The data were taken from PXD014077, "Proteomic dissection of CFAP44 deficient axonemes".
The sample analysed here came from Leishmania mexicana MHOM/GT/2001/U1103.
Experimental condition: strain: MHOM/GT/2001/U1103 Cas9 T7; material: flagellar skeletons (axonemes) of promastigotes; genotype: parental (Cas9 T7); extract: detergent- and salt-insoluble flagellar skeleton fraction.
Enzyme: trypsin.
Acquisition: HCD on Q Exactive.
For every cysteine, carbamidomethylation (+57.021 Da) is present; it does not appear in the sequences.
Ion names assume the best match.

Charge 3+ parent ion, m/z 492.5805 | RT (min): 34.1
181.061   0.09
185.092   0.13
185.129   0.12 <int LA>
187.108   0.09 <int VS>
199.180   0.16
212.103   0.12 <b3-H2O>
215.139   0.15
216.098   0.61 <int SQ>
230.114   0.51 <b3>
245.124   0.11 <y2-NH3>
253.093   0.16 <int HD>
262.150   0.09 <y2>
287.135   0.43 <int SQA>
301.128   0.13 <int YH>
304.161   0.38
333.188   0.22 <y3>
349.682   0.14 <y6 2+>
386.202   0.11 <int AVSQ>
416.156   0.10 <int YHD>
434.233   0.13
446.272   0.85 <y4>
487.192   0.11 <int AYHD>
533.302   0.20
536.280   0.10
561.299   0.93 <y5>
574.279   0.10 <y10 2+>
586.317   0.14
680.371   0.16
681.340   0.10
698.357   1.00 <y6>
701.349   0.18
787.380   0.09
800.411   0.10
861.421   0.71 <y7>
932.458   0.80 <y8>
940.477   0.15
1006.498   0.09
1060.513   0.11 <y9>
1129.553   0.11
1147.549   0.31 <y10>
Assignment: TGAVSQAYHDLASR (secure, 99%)
Mods: none
Matched intensity: 76%
Bond coverage: 10 of 13
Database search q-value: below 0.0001
Order taken from the database: T1-A3, S13-R14